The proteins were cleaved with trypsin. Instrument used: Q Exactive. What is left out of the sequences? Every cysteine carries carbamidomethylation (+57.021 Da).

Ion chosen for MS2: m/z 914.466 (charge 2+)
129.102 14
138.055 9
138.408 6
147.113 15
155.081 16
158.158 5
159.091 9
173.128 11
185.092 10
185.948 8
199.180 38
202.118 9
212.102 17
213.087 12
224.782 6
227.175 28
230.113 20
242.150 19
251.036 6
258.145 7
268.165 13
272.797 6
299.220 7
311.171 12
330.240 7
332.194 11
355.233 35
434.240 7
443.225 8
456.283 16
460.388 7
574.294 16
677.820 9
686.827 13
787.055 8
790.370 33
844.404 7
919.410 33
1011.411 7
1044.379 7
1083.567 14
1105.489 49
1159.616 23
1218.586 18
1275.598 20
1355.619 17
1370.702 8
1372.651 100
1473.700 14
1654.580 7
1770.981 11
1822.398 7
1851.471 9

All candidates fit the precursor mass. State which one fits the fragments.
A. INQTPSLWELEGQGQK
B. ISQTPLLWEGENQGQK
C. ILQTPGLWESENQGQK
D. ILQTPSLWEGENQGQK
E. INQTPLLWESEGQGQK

Answer: C
Matches among the b and y ions: 2 for A, 3 for B, 14 for C, 10 for D and 2 for E.

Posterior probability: 0.99
Peak annotations: y1-18 = 129.102; y1 = 147.113; int. PG = 155.081; W immonium = 159.091; a2 = 199.180; int. QT-28 = 202.118; int. QT-18 = 212.102; b2 = 227.175; int. QT = 230.113; int. LQ = 242.150; y2-17 = 258.145; int. PGL = 268.165; y3 = 332.194; b3 = 355.233; y4-17 = 443.225; b4 = 456.283; y5 = 574.294; y12-18^2 = 677.820; y12^2 = 686.827; y7 = 790.370; y8 = 919.410; y9 = 1105.489; y10 = 1218.586; y11 = 1275.598; y12-17 = 1355.619; y12 = 1372.651; y13 = 1473.700